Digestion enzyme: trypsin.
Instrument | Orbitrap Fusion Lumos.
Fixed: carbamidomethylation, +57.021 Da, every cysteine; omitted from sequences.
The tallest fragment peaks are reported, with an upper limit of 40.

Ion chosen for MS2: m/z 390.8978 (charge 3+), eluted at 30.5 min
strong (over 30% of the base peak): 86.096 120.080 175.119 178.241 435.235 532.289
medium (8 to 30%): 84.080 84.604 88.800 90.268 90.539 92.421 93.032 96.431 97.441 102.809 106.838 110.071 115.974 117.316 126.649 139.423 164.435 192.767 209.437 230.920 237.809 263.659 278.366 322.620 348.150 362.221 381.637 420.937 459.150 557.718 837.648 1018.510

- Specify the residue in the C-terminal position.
  Arginine, R.

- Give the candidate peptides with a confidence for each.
  KIHFLPPYR [0.95]

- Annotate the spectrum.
  imm(K-17) = 84.080 | imm(L/I) = 86.096 | imm(H) = 110.071 | imm(F) = 120.080 | y1 = 175.119 | b4^2+ = 263.659 | b3-17 = 362.221 | y3 = 435.235 | y4 = 532.289

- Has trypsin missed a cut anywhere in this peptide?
  1 in total, after K1.

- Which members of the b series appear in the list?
  b4.